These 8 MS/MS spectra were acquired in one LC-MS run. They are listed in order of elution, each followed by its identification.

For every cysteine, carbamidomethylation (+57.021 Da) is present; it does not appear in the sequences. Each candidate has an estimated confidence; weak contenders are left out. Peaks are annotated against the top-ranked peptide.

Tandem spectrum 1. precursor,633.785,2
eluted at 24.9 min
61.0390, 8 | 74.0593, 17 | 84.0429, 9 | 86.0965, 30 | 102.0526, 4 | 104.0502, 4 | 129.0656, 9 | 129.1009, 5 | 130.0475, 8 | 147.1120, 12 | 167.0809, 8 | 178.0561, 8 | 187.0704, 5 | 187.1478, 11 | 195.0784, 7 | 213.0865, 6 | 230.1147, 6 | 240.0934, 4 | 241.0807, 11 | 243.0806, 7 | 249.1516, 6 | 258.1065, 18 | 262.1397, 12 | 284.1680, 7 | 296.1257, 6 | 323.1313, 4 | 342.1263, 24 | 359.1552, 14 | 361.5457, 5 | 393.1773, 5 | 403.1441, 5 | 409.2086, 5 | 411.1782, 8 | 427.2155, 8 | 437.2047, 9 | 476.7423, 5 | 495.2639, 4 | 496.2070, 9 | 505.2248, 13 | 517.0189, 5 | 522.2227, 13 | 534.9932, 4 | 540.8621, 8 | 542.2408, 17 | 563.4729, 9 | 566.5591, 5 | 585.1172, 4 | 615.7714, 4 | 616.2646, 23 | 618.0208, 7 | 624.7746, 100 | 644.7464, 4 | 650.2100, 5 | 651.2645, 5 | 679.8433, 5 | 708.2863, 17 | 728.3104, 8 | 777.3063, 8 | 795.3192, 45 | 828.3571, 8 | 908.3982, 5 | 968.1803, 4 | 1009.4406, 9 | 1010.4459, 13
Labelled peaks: y1 +K 147.1120 | y2 +D 262.1397 | y3 +M 393.1773 | y4 +E 522.2227 | y5 +E 651.2645 | y6 +G 708.2863 | y7 +S 795.3192 | y8 +L 908.3982 | y9 +T 1009.4406 | y9++ 505.2248 | b2 +QE 258.1065 | b3 +T 359.1552 | y1-H2O 129.1009 | y7-H2O 777.3063 | b2-H2O 240.0934 | b2-NH3 241.0807 | b3-NH3 342.1263 | b5-NH3 542.2408 | b7-NH3 728.3104 | a2 230.1147 | precursor-H2O++ 624.7746 | internal GE 187.0704 | internal SGEE 403.1441 | imm T 74.0593 | imm E-H2O 84.0429 | imm L/I 86.0965 | imm M 104.0502
Hits:
* QETLSGEEMDK	99%
Bonds covered: 9 of 10; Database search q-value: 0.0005; From protein: (2Fe-2S)-binding protein (fdx, I3R5R2); Order not shown by the fragments: Q1-E2

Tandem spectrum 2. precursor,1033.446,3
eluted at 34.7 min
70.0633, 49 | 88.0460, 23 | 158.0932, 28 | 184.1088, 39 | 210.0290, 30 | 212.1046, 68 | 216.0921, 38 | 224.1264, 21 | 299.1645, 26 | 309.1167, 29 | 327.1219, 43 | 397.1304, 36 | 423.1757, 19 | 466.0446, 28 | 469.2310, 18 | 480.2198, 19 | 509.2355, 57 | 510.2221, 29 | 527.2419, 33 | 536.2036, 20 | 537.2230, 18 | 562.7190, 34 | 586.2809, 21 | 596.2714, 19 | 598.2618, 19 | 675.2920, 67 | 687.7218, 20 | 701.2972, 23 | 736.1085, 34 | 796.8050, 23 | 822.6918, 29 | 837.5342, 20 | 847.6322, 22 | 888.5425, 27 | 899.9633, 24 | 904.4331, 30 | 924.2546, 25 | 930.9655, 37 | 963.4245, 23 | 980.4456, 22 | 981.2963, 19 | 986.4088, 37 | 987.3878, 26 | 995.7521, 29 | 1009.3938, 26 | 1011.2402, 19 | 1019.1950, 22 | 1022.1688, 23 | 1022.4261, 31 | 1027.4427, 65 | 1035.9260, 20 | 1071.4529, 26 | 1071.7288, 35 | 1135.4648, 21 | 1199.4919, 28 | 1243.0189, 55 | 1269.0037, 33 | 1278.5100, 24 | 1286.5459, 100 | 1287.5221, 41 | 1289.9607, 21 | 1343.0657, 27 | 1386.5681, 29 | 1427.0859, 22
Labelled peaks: y8 1009.3938 | y9++ +D 562.7190 | y11++ +PK 675.2920 | y19++ 1135.4648 | y20++ +Q 1199.4919 | y21++ +S 1243.0189 | y22++ +S 1286.5459 | y23++ +L 1343.0657 | y24++ +S 1386.5681 | b2 +NP 212.1046 | b3 +D 327.1219 | b5 +SL 527.2419 | b7 +SS 701.2972 | y1-NH3 158.0932 | b3-H2O 309.1167 | b4-NH3 397.1304 | b5-H2O 509.2355 | b5-NH3 510.2221 | b6-H2O 596.2714 | a2 184.1088 | precursor-H2O+++ 1027.4427 | imm P 70.0633
Hits:
* NPDSLSSQEAVSYQDQPKDGQQCSNCR	90%
Bonds covered: 10 of 26; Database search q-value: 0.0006; From protein: High potential iron-sulfur proteins family profile domain-containing protein (HFX_6278, I3RAZ0); Order not shown by the fragments: N1-P2, E9-Q16, P17-K18, G20-R27

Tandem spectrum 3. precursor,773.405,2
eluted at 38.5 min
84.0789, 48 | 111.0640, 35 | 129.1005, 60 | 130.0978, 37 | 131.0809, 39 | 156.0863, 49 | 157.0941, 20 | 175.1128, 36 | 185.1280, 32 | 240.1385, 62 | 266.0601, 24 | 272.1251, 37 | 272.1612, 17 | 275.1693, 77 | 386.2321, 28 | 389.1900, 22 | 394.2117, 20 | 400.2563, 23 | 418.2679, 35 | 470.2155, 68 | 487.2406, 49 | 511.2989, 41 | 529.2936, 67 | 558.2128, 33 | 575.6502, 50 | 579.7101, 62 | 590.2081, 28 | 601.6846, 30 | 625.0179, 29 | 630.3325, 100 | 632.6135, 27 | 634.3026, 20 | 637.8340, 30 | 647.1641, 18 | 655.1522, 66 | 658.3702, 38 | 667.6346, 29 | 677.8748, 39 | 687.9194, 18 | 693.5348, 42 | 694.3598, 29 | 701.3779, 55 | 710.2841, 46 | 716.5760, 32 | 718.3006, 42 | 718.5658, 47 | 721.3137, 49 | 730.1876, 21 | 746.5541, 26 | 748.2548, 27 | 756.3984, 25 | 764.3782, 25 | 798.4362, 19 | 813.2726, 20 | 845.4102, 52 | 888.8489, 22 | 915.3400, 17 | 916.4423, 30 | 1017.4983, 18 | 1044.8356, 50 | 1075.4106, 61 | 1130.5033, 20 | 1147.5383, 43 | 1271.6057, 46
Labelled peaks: y2 +QK 275.1693 | y4 +PD 487.2406 | y7 +PNF 845.4102 | y8 +A 916.4423 | y9 +T 1017.4983 | y11++ +KE 637.8340 | y12++ +L 694.3598 | b3 +SAL 272.1612 | b4 +K 400.2563 | b5 +E 529.2936 | b6 +T 630.3325 | b7 +A 701.3779 | b8 +P 798.4362 | b12 1271.6057 | y1-H2O 129.1005 | y4-NH3 470.2155 | a2 131.0809 | precursor-H2O++ 764.3782 | imm K-NH3 84.0789
Hits:
* SALKETAPNFPDQK	99%
Bonds covered: 9 of 13; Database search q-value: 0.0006; From protein: ABC transporter (HFX_1477, I3R4M5); Order not shown by the fragments: S1-A2, N9-F10, P11-D12, Q13-K14

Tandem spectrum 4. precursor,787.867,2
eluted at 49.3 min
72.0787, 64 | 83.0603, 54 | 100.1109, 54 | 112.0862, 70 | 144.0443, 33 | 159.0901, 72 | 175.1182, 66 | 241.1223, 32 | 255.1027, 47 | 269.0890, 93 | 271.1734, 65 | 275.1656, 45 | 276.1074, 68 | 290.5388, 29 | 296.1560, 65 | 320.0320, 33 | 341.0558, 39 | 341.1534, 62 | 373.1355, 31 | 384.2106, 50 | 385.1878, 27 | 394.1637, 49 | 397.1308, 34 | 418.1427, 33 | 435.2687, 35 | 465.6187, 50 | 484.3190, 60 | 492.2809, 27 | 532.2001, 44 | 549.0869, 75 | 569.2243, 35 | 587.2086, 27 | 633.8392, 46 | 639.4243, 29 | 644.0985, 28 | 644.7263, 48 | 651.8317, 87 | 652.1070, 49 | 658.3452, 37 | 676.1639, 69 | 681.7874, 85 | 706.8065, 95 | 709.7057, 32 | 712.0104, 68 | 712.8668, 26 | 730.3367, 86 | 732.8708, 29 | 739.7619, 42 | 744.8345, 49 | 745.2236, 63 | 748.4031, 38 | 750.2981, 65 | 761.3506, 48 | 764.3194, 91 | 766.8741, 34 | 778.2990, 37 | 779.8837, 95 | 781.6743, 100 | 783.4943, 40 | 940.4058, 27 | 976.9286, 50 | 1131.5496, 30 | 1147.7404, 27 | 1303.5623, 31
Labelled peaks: y1 +R 175.1182 | y3 +FL 435.2687 | y11 1303.5623 | y12++ +R 730.3367 | b6 750.2981 | y2-NH3 271.1734 | b2-NH3 255.1027 | imm R-NH3 112.0862
Hits:
* DRFESDTSSDFLR	90%
Bonds covered: 5 of 12; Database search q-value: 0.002; From protein: Enolase (HFX_2343, I3R720); Order not shown by the fragments: F3-D6, T7-D10, F11-L12

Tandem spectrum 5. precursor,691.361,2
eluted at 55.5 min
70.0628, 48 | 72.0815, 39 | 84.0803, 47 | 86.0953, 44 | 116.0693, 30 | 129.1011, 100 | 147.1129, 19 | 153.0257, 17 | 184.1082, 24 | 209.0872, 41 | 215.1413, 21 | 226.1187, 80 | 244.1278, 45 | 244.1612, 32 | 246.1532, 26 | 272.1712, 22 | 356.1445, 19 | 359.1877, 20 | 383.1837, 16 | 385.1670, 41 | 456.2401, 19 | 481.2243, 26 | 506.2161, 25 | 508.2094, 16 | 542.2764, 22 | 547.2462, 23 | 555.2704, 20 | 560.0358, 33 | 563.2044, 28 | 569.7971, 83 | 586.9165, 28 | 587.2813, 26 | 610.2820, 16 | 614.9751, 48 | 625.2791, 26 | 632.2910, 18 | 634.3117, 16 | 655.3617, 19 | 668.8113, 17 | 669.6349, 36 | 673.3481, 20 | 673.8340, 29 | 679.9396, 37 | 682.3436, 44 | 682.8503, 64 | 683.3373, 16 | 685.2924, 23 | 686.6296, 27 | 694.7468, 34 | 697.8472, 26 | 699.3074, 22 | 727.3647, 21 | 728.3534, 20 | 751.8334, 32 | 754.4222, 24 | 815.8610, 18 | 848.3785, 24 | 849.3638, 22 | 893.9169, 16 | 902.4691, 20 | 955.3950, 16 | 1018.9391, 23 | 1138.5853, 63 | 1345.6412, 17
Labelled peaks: y4 542.2764 | y5 +L 655.3617 | y6 +V 754.4222 | y10 1138.5853 | y10++ 569.7971 | b2 +DK 244.1278 | b7 727.3647 | b2-H2O 226.1187 | b6-H2O 610.2820 | precursor-H2O++ 682.3436 | precursor-NH3++ 682.8503 | imm P 70.0628 | imm V 72.0815 | imm K-NH3 84.0803 | imm L/I 86.0953
Hits:
* DKPTDAVLFYGR	90%
Bonds covered: 4 of 11; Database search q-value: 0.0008; From protein: Serine protease (spi, I3R703); Order not shown by the fragments: D1-K2, P3-A6, F9-R12

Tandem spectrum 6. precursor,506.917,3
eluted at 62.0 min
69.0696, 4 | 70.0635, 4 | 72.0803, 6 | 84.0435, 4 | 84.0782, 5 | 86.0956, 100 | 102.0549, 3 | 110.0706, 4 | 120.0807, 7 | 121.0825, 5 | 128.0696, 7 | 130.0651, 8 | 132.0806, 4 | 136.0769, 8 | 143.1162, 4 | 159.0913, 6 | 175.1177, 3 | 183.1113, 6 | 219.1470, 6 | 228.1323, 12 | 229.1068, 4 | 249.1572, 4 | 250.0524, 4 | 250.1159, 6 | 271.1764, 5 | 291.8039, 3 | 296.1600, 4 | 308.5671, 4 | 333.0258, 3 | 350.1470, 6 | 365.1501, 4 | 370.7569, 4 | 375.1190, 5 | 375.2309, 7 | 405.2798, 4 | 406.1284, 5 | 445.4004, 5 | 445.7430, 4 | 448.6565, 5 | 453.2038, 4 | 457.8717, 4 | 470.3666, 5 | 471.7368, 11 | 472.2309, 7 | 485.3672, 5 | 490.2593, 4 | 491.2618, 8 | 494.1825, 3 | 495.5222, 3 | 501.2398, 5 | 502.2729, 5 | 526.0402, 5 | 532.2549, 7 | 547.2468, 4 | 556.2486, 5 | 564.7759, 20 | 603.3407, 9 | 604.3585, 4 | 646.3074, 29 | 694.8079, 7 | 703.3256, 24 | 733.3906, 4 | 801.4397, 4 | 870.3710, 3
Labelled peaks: y1 +R 175.1177 | y3 +SL 375.2309 | y4 +D 490.2593 | y5 +L 603.3407 | y8++ +SDH 471.7368 | y9++ +W 564.7759 | y10++ +Y 646.3074 | y11++ +N 703.3256 | b2 +IN 228.1323 | y2-NH3 271.1764 | y9-NH3++ 556.2486 | y11-NH3++ 694.8079 | precursor-NH3+++ 501.2398 | internal YW 350.1470 | internal SDHL 453.2038 | imm L/I 86.0956 | imm H 110.0706 | imm Y 136.0769 | imm W 159.0913
Hits:
* INYWSDHLDSLR	99%
Bonds covered: 8 of 11; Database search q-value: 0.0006; From protein: Amidohydrolase (HFX_2608, I3R7S6); Order not shown by the fragments: S5-H7, S10-L11

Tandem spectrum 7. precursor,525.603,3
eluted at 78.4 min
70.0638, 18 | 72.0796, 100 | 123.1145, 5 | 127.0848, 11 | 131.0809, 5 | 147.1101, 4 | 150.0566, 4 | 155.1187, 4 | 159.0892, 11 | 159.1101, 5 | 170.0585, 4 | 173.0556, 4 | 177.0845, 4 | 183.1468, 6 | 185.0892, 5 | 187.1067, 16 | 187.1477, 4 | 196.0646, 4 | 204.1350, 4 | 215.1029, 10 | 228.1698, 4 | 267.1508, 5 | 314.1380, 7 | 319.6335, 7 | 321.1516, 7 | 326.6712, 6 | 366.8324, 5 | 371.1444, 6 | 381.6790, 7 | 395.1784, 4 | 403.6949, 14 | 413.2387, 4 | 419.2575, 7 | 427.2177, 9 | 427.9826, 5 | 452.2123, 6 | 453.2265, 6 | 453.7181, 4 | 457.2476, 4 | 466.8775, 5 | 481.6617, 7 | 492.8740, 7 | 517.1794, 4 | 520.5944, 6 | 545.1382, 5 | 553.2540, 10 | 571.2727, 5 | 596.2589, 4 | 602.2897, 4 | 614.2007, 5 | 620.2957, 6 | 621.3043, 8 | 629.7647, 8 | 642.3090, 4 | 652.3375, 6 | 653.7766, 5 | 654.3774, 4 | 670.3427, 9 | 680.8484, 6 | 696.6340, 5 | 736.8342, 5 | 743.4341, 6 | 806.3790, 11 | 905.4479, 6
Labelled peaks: y1 +K 147.1101 | y2 +G 204.1350 | y5 +EWT 620.2957 | y6 +W 806.3790 | y6++ 403.6949 | y7 +V 905.4479 | y7++ 453.2265 | y12++ 680.8484 | b2 +VD 215.1029 | b6 571.2727 | b7 +V 670.3427 | y5-H2O 602.2897 | y6-NH3++ 395.1784 | b5-H2O 452.2123 | b6-H2O 553.2540 | b7-H2O 652.3375 | a2 187.1067 | imm P 70.0638 | imm V 72.0796 | imm W 159.0892
Hits:
* VDPGTTVVWEWTGK	99%
Bonds covered: 7 of 13; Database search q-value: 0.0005; From protein: Halocyanin (hcp5, I3R6L9); Order not shown by the fragments: V1-D2, P3-T6, E10-T12

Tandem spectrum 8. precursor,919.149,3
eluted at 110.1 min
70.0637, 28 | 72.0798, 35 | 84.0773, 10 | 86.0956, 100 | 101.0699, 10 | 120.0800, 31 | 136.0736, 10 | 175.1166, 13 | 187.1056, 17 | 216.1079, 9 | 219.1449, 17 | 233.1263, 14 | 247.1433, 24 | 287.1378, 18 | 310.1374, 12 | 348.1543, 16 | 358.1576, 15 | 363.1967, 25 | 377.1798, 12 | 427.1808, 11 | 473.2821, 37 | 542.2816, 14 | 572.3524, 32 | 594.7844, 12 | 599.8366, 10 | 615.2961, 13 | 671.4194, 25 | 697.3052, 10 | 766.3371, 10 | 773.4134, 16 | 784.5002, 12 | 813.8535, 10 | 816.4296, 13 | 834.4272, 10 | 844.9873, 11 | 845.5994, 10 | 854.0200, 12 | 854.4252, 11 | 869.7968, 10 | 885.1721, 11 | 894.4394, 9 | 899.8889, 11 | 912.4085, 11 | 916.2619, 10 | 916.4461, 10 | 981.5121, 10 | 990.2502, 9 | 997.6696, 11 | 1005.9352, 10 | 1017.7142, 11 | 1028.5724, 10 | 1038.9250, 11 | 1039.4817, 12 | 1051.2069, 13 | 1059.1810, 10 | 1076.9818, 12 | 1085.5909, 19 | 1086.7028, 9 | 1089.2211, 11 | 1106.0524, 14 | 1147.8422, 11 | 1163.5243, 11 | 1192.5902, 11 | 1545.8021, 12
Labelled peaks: y1 +R 175.1166 | y4 +GQI 473.2821 | y5 +V 572.3524 | y6 +V 671.4194 | y7 +I 784.5002 | y9 +DE 1028.5724 | y10 +G 1085.5909 | y11++ +I 599.8366 | y14 +PYS 1545.8021 | y14++ 773.4134 | b4 287.1378 | b9 834.4272 | b10 +F 981.5121 | b9-H2O 816.4296 | b12-H2O 1192.5902 | internal PYS 348.1543 | internal DEI 358.1576 | internal FTQ 377.1798 | imm P 70.0637 | imm V 72.0798 | imm L/I 86.0956 | imm Q 101.0699 | imm F 120.0800 | imm Y 136.0736
Hits:
* SGAAGTYLLFTQPYSIGDEIVVGQIR	90%
Bonds covered: 12 of 25; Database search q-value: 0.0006; From protein: Mechanosensitive ion channel (mscS, I3R5E9); Order not shown by the fragments: S1-A4, G5-L9, T11-Q12, P13-S15, D18-E19, G23-I25

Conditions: The sample is from Haloferax mediterranei ATCC 33500. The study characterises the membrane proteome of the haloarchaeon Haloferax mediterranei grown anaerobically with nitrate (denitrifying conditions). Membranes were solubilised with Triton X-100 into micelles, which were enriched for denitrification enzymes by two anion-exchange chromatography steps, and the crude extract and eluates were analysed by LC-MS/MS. Sample conditions: strain: R-4 (ATCC 33500); material: membrane fraction (detergent micelles); genotype: wild type; treatment: anaerobic with 50 mM nitrate (denitrifying); time: 6 days anaerobic incubation; medium: 20% salt water with 0.5% yeast extract; extract: Triton X-100 solubilised membrane proteins; method: reversed-phase peptide LC, positive ESI QTOF, Auto MS/MS. enzyme=trypsin. Fragmentation mode: CID.